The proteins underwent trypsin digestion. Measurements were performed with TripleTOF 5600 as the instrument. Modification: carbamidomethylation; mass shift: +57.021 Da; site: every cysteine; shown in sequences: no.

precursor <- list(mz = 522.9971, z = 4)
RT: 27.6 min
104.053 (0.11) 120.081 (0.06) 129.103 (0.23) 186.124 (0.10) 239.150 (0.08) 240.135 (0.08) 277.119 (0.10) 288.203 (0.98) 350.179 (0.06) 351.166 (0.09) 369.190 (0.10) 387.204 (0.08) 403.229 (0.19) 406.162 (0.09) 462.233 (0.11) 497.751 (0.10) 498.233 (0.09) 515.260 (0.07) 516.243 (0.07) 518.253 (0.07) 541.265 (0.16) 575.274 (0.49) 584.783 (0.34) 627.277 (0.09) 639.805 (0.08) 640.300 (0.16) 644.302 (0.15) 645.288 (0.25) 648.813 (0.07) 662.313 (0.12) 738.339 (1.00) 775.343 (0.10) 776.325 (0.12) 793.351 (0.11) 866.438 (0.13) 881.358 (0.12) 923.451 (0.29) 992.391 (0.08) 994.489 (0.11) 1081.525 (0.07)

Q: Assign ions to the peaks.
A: 288.203 y_2, 403.229 y_3, 518.253 y_4, 575.274 y_5, 738.339 y_6, 866.438 y_7, 923.451 y_8, 462.233 y_8^2+, 994.489 y_9, 497.751 y_9^2+, 1081.525 y_10, 541.265 y_10^2+, 584.783 y_11^2+, 648.813 y_12^2+, 662.313 b_5, 793.351 b_6, 639.805 y_12-H2O^2+, 640.300 y_12-NH3^2+, 239.150 b_2-H2O, 240.135 b_2-NH3, 387.204 b_3-NH3, 515.260 b_4-H2O, 516.243 b_4-NH3, 644.302 b_5-H2O, 645.288 b_5-NH3, 775.343 b_6-H2O, 776.325 b_6-NH3, 186.124 internal-GK, 277.119 internal-FE, 406.162 internal-FEE, 104.053 imm M, 120.081 imm F

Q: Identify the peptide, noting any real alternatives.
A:
- QKFEEMQSSAGKYGDDLR - 99%

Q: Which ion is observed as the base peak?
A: At m/z 738.339: y_6, corresponding to the last 6 residues (YGDDLR), charge 1+.

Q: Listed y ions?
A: y2, y3, y4, y5, y6, y7, y8, y9, y10, y11 and y12.

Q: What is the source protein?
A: Keratin 8 (A0A8C2IJM2), residues 749 to 766; the same sequence is also encoded elsewhere (other genes: 23).

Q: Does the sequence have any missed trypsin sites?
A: Yes; the enzyme missed 2, after K2 and K12.